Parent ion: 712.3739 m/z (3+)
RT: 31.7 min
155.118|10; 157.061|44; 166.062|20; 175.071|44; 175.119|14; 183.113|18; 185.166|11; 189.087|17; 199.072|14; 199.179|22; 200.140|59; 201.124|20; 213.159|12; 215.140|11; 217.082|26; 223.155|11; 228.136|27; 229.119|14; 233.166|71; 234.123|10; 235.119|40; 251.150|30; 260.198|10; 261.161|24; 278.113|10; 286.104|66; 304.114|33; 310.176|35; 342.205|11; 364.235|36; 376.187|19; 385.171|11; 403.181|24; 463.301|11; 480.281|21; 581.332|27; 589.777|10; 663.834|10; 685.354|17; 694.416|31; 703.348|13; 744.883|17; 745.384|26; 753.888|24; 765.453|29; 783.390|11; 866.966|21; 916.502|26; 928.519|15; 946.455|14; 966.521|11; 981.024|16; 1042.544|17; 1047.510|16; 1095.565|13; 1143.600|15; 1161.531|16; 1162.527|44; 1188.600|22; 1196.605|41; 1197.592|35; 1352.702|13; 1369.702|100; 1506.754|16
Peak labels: y12 at 1369.702, b3-H2O at 286.104, b2-H2O at 157.061, b2 at 175.071, int HP at 235.119, int IIH at 364.235, y2 at 310.176, b3 at 304.114, y6 at 694.416, int IH at 251.150, y7 at 765.453, y5 at 581.332, y16²⁺ at 916.502, y13-H2O²⁺+i at 745.384, int SE at 217.082, y13²⁺ at 753.888, b4 at 403.181, y4 at 480.281, y15²⁺ at 866.966, int EV-CO at 201.124, y13-H2O²⁺ at 744.883, y12²⁺ at 685.354, y9 at 1042.544, int SE-CO at 189.087, y13 at 1506.754, y17²⁺ at 981.024, y8 at 928.519, y10 at 1143.600, int SE-H2O at 199.072, int EV at 229.119, int VI at 213.159, int IH-CO at 223.155, int VI-CO at 185.166, int LT at 215.140, int EVI at 342.205, b4-H2O at 385.171, int VIIH at 463.301, int NY at 278.113
Assignment: SSEVIIHPETNYALTGLYK (confident)
Monoisotopic mass: 2134.0946 Da | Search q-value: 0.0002 | Observed mass: 2134.100 Da | Cleavage: one end was not made by the enzyme

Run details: Sample conditions: organism: Plasmodium falciparum; strain: NF54; extract: streptavidin pull-down of biotinylated proteins; method: nanoLC-MS/MS Orbitrap Exploris 480 DDA positive mode. For digestion, trypsin was used. Ions fragmented via HCD.